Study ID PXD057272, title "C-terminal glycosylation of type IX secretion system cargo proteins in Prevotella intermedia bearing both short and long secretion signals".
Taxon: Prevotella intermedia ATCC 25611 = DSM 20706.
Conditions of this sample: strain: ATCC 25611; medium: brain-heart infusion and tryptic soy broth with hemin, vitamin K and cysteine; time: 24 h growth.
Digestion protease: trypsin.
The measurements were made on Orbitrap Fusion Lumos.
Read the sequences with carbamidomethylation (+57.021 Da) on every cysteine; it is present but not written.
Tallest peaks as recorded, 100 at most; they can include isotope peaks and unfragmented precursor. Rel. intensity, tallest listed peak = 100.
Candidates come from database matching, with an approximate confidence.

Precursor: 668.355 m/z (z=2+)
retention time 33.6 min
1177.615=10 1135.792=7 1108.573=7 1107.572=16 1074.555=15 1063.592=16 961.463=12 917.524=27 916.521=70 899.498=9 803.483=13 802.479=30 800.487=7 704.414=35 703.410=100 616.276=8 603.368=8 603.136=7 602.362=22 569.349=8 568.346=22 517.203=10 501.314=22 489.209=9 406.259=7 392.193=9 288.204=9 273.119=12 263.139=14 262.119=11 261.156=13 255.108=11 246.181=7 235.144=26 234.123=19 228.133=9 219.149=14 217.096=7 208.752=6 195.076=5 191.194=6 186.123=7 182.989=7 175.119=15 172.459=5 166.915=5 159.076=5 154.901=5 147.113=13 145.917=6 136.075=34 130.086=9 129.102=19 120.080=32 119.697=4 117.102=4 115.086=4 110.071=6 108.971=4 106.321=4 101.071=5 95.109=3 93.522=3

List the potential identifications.
- ASNFNVTTGGVIR (near certain, 99%)

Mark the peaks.
120.080,imm F
159.076,b2+
175.119,y1+
234.123,internal NF-CO
255.108,b3-H2O+
262.119,internal NF
273.119,b3+
288.204,y2+
501.314,y5+
517.203,b5-NH3+
602.362,y6+
603.368,y6+ 13C
616.276,b6-NH3+
703.410,y7+
704.414,y7+ 13C
802.479,y8+
803.483,y8+ 13C
899.498,y9-NH3+
916.521,y9+
917.524,y9+ 13C
1063.592,y10+

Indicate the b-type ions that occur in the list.
b2 and b3.

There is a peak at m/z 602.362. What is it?
The peak at m/z 602.362 is y6+: the last 6 residues (TGGVIR), charge 1+.